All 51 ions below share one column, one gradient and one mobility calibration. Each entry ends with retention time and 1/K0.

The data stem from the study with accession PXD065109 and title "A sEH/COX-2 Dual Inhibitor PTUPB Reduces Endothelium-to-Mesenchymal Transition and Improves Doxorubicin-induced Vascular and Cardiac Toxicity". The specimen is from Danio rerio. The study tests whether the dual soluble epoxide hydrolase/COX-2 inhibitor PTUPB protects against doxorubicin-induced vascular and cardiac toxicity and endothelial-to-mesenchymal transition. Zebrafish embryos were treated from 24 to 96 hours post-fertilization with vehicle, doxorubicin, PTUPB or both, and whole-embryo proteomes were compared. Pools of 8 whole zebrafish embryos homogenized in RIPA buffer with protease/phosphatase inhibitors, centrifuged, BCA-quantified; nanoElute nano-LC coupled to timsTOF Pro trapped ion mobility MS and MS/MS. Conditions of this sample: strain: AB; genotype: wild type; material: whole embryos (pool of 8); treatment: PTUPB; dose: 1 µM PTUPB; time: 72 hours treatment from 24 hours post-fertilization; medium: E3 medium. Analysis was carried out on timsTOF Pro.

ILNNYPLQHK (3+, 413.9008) RT 28.3 min; 1/K0 = 0.702
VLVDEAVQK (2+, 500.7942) RT 27.0 min; 1/K0 = 0.808
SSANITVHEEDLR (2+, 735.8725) RT 27.1 min; 1/K0 = 0.999
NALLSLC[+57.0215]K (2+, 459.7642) RT 35.6 min; 1/K0 = 0.775
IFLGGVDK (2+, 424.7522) RT 33.7 min; 1/K0 = 0.746
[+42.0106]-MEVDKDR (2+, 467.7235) RT 22.5 min; 1/K0 = 0.781
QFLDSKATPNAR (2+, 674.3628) RT 25.6 min; 1/K0 = 0.923
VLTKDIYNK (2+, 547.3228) RT 23.9 min; 1/K0 = 0.866
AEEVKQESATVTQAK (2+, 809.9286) RT 20.7 min; 1/K0 = 1.014
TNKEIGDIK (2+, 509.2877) RT 20.8 min; 1/K0 = 0.835
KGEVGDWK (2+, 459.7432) RT 21.3 min; 1/K0 = 0.786
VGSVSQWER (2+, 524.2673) RT 27.2 min; 1/K0 = 0.827
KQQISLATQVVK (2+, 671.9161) RT 30.9 min; 1/K0 = 0.930
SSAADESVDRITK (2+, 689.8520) RT 23.6 min; 1/K0 = 0.946
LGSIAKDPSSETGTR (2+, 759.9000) RT 23.0 min; 1/K0 = 0.965
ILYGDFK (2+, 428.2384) RT 33.8 min; 1/K0 = 0.762
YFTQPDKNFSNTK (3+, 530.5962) RT 27.2 min; 1/K0 = 0.756
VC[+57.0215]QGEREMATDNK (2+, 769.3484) RT 18.4 min; 1/K0 = 0.981
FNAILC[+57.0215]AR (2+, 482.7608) RT 34.5 min; 1/K0 = 0.815
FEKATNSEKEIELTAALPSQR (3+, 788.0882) RT 67.5 min; 1/K0 = 1.012
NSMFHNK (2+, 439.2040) RT 17.5 min; 1/K0 = 0.750
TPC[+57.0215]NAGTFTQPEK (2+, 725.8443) RT 24.9 min; 1/K0 = 0.970
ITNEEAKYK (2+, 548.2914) RT 18.3 min; 1/K0 = 0.860
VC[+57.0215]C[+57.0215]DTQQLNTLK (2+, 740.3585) RT 27.9 min; 1/K0 = 1.007
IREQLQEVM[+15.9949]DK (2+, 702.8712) RT 24.0 min; 1/K0 = 0.950
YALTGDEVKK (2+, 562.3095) RT 23.7 min; 1/K0 = 0.873
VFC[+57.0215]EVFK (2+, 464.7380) RT 35.0 min; 1/K0 = 0.793
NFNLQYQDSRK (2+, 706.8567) RT 27.9 min; 1/K0 = 0.946
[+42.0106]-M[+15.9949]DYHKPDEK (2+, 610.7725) RT 18.0 min; 1/K0 = 0.872
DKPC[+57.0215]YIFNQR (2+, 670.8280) RT 30.1 min; 1/K0 = 0.924
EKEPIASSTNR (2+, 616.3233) RT 18.3 min; 1/K0 = 0.860
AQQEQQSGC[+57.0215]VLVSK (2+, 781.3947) RT 24.3 min; 1/K0 = 0.998
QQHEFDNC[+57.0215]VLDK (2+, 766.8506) RT 27.7 min; 1/K0 = 1.007
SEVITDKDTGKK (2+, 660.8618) RT 17.3 min; 1/K0 = 0.909
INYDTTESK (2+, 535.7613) RT 20.7 min; 1/K0 = 0.820
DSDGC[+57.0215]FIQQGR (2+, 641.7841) RT 26.3 min; 1/K0 = 0.885
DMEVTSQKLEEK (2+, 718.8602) RT 26.0 min; 1/K0 = 0.987
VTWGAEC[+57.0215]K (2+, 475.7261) RT 24.7 min; 1/K0 = 0.772
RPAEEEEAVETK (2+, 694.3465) RT 19.5 min; 1/K0 = 0.938
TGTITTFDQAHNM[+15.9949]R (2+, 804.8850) RT 25.8 min; 1/K0 = 1.030
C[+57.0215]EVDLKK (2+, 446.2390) RT 19.8 min; 1/K0 = 0.763
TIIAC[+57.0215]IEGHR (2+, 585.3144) RT 32.6 min; 1/K0 = 0.869
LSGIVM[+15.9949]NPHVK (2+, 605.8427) RT 26.6 min; 1/K0 = 0.930
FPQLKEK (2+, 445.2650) RT 23.2 min; 1/K0 = 0.787
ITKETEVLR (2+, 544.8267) RT 22.9 min; 1/K0 = 0.872
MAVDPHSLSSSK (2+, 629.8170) RT 26.2 min; 1/K0 = 0.875
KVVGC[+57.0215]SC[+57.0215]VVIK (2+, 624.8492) RT 26.3 min; 1/K0 = 0.909
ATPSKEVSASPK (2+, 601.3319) RT 18.2 min; 1/K0 = 0.900
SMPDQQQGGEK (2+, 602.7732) RT 17.2 min; 1/K0 = 0.829
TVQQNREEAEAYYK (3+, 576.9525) RT 23.3 min; 1/K0 = 0.820
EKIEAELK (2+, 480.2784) RT 23.5 min; 1/K0 = 0.815